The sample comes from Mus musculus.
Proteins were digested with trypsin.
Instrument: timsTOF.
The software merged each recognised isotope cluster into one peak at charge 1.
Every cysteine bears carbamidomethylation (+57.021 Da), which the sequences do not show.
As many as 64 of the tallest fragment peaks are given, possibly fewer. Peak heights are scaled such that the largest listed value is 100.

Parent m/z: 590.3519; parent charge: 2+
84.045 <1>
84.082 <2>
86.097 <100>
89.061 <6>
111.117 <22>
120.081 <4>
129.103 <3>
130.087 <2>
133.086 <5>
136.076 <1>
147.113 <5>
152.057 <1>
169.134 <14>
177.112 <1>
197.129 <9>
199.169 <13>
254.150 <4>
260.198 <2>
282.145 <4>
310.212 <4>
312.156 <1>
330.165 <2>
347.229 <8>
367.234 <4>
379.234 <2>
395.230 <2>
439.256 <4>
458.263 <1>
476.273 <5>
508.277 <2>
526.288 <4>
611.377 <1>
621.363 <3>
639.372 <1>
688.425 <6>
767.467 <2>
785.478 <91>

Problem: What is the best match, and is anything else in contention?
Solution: [-17.0265]-QGLLPVLESLK (confidence 99%)

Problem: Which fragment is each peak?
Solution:
84.045	a1
84.082	imm. K-NH3
86.097	imm. L/I
129.103	y1-H2O
130.087	y1-NH3
147.113	y1
169.134	int(PV-CO)
197.129	int(PV)
254.150	a3
260.198	y2
282.145	b3
310.212	int(LPV)
312.156	int(LES-H2O)
330.165	int(LES)
347.229	y3
367.234	a4
395.230	b4
439.256	int(PVLE)
458.263	y4-H2O
476.273	y4
526.288	int(PVLES)
639.372	int(PVLESL)
688.425	y6
767.467	y7-H2O
785.478	y7

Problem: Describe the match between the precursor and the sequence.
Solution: Theoretical m/z 590.3528; mass error -1.5 ppm.

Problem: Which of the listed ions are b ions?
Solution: b3 and b4.

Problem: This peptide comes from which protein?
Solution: Apolipoprotein A-I (APOA1, P15497, Bos taurus), residues 238 to 248.